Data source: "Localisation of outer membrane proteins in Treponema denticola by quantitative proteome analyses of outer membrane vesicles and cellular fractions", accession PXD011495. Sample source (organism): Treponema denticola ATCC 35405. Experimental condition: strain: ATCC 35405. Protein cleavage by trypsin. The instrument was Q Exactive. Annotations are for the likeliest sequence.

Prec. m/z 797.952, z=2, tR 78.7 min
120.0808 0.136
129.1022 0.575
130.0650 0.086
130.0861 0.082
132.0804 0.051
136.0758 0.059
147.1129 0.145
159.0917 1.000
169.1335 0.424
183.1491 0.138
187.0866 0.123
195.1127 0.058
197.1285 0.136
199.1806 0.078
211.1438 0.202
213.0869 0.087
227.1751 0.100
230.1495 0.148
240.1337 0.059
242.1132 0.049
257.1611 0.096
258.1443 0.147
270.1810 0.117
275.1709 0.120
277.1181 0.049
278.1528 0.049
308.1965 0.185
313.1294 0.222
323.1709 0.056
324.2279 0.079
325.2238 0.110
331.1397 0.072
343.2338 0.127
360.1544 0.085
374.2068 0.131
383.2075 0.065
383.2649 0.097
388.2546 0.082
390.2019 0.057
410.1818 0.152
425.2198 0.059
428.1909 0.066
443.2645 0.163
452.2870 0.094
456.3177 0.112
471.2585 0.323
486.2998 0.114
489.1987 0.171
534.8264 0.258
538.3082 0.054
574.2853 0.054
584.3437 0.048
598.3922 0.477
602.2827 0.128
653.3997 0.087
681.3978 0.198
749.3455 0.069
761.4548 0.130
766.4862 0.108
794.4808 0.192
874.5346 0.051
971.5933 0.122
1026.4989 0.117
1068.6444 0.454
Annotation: {"y1": 147.1129, "y2": 275.1709, "y3": 388.2546, "y5": 598.3922, "y6": 761.4548, "y7": 874.5346, "y8": 971.5933, "y8++": 486.2998, "y9": 1068.6444, "y9++": 534.8264, "b3": 331.1397, "b4": 428.1909, "y1-H2O": 129.1022, "y1-NH3": 130.0861, "y2-H2O": 257.1611, "y2-NH3": 258.1443, "b3-H2O": 313.1294, "b4-H2O": 410.1818, "PPL internal": 308.1965, "PLI internal": 324.2279, "PLY internal": 374.2068, "WPV internal": 383.2075, "PLIQ internal": 452.2870, "PPLY internal": 471.2585, "PLYPL internal": 584.3437, "PPLYPL internal": 681.3978, "Imm-Y": 136.0758, "Imm-W": 159.0917}
Best match: GSWPVPPLYPLIQK
Probability correct: 99%
Other contenders: none in contention
Mods: none
Molecular formula: C79H119N17O18
Bond coverage: 10 of 13
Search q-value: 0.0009
Protein match: Phosphoribosylformylglycinamidine cyclo-ligase (purM, Q73N89)
Location: 293-306
Taxon: Treponema denticola
Neutral mass: 1593.889 Da
Residues whose order the peaks leave open: G1-W3, P10-L11